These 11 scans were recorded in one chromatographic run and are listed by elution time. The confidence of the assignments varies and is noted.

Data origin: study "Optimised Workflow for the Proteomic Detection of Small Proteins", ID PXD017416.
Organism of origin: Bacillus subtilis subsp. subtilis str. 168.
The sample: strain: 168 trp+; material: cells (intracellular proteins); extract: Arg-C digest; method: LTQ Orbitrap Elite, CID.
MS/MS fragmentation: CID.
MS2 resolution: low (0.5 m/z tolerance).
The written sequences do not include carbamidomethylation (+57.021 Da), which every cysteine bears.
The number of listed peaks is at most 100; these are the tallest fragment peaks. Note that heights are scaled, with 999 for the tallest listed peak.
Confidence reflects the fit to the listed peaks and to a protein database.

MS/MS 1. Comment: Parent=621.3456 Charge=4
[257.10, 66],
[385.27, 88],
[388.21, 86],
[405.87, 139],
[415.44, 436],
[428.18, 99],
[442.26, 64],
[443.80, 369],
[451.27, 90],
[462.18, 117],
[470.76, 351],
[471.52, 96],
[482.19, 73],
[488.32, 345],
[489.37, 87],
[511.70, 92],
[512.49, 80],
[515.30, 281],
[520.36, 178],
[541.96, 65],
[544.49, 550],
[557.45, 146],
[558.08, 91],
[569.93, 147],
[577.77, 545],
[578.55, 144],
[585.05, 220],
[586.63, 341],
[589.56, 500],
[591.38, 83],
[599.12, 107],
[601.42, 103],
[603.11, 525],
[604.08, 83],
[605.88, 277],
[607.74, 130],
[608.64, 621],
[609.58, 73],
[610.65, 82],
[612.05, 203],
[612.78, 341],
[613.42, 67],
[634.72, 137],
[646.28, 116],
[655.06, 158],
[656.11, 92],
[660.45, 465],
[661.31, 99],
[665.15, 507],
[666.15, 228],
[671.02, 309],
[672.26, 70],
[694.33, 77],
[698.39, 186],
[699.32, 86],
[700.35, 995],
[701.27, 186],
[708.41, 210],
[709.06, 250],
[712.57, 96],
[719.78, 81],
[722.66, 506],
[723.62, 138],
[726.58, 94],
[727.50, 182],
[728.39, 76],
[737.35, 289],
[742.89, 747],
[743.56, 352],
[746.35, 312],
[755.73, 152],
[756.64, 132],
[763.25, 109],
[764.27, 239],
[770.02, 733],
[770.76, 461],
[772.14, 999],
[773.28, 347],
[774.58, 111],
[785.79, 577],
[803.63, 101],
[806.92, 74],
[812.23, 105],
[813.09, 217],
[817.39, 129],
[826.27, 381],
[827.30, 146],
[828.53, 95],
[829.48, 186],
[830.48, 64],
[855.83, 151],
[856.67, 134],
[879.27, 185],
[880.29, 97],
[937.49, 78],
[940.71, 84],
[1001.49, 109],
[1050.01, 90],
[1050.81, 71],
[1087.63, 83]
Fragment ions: -
Plausible peptides: not identified

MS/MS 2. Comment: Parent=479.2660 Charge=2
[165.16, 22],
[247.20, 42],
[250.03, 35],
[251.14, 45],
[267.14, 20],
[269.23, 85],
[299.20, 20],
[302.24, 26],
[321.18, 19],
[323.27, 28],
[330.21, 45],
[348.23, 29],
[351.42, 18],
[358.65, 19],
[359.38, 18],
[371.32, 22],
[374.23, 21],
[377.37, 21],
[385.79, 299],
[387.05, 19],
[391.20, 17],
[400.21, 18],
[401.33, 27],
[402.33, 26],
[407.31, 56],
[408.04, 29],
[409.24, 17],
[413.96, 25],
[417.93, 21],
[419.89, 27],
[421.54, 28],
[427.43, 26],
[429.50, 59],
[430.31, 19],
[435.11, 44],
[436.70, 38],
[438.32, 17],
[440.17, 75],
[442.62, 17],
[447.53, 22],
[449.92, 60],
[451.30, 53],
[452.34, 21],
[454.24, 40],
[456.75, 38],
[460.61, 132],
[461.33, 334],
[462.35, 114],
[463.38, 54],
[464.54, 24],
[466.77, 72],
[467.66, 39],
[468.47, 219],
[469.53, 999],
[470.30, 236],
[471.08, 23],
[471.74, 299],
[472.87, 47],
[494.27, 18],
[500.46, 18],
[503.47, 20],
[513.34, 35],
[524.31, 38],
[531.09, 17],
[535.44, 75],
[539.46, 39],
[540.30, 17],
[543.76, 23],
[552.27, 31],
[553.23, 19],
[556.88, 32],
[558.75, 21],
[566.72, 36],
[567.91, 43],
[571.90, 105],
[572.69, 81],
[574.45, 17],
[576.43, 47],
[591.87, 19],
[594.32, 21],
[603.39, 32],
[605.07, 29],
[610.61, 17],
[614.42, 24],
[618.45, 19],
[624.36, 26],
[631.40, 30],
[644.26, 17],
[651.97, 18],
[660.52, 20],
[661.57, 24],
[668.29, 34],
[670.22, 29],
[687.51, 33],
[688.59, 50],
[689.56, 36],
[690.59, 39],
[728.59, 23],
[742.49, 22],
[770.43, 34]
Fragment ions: -
Plausible peptides: no peptide assigned

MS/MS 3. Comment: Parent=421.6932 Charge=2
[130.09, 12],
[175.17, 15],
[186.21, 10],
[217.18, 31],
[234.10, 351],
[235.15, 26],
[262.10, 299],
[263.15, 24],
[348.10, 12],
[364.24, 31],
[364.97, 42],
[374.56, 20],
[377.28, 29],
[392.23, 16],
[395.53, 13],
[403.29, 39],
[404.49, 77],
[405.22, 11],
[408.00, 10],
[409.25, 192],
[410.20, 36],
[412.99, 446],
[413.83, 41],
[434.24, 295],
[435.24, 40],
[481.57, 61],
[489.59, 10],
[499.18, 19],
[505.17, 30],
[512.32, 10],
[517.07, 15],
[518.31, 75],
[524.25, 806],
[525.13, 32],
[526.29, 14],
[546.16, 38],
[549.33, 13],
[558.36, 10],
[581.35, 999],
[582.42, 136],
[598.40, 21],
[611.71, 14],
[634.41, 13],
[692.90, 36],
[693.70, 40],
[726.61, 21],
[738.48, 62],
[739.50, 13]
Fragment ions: y1 = 175.17, y3 = 377.28, y4 = 434.24, y5 = 581.35, b2 = 262.10, b3 = 409.25, a2 = 234.10, prec-H2O²⁺ = 412.99, b3+i = 410.20, y4+i = 435.24, y5+i = 582.42
Plausible peptides:
* NFFGSDR: moderate

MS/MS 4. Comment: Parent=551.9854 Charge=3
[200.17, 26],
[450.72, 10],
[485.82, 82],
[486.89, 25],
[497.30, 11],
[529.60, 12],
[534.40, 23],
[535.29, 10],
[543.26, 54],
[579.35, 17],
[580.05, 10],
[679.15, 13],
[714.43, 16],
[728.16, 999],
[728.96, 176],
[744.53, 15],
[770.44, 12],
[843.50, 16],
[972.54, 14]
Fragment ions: -
Plausible peptides: not identified

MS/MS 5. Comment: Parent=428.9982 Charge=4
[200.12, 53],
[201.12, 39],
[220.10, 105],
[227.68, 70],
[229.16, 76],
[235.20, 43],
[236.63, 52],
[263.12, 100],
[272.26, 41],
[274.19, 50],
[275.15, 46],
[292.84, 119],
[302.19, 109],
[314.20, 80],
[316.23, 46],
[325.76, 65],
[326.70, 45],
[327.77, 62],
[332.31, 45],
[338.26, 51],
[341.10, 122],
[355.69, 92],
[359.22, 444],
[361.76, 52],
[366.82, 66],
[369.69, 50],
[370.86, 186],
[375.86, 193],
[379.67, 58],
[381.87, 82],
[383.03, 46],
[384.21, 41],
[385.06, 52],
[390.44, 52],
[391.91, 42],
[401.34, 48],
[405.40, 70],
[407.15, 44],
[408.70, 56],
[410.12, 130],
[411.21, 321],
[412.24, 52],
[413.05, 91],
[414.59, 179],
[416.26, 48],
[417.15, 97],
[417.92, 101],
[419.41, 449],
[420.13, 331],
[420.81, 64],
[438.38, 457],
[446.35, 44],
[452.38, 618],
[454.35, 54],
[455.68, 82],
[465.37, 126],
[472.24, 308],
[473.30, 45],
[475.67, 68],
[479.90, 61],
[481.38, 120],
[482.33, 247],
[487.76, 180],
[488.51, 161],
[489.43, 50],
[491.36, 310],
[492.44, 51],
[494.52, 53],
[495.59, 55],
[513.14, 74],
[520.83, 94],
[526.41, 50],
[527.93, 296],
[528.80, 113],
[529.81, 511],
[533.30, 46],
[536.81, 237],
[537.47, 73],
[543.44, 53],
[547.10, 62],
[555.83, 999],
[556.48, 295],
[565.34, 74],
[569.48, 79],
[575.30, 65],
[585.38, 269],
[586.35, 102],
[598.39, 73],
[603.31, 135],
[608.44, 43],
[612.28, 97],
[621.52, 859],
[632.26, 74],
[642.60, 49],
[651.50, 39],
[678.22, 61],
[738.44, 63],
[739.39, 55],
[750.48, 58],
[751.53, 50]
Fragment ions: y2 = 272.26, y3 = 359.22, y4 = 472.24, y5 = 603.31, y5²⁺ = 302.19, b2 = 200.12, b6 = 598.39, b9²⁺ = 455.68, b10²⁺ = 491.36, b11²⁺ = 555.83, b12²⁺ = 621.52, b13³⁺ = 452.38, y3-H2O = 341.10, y5-H2O = 585.38, b10-H2O²⁺ = 482.33, y4+i = 473.30, y5-H2O+i = 586.35
Plausible peptides:
* AKTLALKSPAEMLSPR: very high
Backbone bonds with an ion: 8 of 15

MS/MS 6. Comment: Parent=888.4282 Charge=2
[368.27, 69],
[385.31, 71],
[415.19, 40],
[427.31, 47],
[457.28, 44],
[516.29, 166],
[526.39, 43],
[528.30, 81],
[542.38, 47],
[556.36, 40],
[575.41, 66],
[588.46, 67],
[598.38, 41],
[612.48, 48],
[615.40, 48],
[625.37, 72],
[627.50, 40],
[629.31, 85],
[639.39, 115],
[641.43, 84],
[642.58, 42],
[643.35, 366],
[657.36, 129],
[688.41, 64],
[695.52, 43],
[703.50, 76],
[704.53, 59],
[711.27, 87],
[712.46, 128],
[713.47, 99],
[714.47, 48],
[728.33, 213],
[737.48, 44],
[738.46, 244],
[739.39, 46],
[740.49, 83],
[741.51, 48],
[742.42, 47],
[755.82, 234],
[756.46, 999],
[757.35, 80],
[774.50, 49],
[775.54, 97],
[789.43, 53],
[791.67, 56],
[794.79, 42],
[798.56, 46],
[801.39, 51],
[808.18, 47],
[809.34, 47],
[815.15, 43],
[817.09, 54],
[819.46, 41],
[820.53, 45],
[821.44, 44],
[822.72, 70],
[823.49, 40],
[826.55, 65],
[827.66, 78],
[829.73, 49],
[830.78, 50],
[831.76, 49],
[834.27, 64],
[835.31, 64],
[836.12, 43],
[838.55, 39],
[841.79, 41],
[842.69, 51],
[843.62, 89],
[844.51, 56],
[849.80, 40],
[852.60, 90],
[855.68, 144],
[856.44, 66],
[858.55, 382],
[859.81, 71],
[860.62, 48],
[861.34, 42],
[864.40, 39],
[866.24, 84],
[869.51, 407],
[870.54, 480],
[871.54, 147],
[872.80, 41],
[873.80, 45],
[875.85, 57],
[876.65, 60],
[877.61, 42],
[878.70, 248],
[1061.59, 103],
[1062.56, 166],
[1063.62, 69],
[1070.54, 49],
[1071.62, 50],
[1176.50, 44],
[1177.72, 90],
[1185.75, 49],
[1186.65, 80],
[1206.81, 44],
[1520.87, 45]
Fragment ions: -
Plausible peptides: unassigned

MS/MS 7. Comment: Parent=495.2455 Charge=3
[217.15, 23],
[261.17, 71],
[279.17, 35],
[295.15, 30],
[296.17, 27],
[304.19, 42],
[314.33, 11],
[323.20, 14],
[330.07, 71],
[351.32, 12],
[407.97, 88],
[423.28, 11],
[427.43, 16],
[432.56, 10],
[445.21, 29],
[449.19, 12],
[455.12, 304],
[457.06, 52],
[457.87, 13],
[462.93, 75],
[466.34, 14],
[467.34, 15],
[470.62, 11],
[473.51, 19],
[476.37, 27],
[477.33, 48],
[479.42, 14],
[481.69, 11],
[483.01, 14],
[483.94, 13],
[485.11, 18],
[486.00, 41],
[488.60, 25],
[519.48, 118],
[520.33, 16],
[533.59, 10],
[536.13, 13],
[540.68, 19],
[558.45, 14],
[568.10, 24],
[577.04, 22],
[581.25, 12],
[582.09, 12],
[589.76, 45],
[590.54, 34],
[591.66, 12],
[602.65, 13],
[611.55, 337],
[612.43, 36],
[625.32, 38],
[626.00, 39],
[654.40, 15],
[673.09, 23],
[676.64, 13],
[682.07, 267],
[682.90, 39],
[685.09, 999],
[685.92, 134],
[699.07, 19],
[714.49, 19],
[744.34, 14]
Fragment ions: -
Plausible peptides: unassigned

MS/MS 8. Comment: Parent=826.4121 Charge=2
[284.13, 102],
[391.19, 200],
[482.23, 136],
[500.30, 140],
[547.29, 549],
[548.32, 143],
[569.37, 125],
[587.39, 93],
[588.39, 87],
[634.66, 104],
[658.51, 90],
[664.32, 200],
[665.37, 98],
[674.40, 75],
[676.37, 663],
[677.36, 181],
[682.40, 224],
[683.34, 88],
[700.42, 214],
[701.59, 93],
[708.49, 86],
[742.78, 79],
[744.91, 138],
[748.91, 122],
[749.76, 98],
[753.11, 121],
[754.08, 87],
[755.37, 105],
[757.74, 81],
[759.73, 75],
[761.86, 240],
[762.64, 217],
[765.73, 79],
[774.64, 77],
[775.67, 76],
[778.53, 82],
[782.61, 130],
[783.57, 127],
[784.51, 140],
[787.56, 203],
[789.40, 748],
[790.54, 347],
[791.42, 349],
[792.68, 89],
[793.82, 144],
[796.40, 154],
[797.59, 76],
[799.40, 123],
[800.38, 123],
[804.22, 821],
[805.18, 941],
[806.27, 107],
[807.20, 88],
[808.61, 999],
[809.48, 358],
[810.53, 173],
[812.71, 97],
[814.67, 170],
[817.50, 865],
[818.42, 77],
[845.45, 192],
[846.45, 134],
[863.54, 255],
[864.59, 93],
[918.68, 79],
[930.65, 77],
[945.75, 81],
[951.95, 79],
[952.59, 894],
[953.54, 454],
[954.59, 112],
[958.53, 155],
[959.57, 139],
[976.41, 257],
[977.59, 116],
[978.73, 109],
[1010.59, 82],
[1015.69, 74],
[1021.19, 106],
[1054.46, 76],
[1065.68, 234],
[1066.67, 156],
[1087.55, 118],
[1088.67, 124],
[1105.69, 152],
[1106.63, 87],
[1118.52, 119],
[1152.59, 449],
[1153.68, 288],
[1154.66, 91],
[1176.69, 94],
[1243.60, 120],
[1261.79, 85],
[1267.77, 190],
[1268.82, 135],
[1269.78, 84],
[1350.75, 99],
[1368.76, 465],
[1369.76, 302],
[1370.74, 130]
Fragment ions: -
Plausible peptides: no confident match

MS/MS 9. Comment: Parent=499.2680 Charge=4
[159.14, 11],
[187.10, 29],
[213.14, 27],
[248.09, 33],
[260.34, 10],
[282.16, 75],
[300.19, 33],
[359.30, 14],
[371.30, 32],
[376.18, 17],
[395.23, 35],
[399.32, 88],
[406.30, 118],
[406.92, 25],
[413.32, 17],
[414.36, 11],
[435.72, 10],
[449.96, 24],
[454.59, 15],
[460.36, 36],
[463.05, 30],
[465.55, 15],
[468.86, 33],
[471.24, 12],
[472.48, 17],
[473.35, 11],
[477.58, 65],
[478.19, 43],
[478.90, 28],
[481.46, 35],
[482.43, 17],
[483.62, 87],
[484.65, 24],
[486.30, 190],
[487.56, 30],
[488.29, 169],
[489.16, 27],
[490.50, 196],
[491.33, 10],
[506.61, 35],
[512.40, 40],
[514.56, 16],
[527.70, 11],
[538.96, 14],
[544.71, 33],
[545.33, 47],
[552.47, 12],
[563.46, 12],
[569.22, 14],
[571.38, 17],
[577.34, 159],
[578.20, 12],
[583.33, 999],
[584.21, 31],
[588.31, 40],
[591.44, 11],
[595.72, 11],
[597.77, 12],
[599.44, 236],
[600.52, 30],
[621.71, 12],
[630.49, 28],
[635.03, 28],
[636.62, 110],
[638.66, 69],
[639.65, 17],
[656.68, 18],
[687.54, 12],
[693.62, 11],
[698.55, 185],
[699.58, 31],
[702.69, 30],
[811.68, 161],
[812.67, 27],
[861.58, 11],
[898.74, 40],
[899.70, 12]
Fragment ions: y4 = 460.36, y11²⁺ = 638.66, y12²⁺ = 702.69, y15³⁺ = 583.33, y16³⁺ = 636.62, b2 = 248.09, b4 = 478.19
Plausible peptides:
* SCDDIQTFKLVVKTIAR: high
Backbone bonds with an ion: 6 of 16

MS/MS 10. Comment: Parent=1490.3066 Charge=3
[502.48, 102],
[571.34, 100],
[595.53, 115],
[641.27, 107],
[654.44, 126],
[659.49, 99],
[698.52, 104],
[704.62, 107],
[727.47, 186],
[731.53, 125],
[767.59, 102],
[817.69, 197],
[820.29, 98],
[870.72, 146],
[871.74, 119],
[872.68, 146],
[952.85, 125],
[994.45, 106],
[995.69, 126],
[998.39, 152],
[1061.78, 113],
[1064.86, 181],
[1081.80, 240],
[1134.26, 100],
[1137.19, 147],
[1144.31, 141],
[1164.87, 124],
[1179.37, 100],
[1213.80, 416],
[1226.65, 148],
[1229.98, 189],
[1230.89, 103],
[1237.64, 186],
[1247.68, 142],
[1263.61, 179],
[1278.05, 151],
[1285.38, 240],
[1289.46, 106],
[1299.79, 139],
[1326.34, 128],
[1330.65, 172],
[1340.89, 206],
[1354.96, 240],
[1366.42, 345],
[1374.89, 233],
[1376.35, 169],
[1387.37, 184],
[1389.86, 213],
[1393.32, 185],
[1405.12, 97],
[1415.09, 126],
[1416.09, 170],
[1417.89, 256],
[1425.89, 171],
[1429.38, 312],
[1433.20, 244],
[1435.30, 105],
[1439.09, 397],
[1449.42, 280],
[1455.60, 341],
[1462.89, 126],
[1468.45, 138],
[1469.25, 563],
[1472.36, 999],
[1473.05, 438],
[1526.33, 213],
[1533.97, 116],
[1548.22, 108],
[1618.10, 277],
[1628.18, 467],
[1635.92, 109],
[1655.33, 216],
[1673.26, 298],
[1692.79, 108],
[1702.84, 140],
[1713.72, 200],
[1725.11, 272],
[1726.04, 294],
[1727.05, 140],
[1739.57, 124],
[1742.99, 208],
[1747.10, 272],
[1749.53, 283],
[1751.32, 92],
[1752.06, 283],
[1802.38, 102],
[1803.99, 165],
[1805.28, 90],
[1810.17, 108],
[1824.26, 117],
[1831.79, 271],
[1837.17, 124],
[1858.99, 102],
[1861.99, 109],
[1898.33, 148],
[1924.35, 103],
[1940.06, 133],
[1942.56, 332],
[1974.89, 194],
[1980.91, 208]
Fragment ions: -
Plausible peptides: no peptide assigned

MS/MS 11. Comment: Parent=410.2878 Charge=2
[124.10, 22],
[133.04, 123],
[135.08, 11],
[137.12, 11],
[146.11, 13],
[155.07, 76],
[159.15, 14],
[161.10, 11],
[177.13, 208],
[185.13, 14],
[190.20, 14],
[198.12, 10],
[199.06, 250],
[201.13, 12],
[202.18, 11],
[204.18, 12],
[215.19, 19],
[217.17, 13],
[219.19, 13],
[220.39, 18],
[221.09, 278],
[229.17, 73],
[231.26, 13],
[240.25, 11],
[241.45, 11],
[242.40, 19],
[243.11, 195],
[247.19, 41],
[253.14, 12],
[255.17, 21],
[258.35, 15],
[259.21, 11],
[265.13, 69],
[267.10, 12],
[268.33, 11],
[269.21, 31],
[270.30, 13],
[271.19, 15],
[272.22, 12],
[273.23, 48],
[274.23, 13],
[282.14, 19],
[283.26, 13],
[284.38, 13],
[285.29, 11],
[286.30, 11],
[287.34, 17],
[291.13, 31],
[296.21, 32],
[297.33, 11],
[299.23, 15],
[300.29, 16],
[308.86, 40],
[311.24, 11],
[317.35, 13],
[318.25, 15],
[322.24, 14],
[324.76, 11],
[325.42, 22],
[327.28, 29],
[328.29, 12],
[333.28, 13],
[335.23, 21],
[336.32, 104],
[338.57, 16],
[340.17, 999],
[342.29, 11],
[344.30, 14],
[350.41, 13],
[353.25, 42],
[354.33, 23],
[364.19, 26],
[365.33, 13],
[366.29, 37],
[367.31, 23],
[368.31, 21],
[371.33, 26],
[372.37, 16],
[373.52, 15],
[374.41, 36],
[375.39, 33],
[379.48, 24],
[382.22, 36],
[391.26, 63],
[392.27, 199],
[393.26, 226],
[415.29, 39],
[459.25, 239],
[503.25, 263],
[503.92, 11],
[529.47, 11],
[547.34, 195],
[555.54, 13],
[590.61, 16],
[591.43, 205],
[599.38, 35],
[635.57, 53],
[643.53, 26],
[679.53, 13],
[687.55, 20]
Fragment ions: -
Plausible peptides: no confident match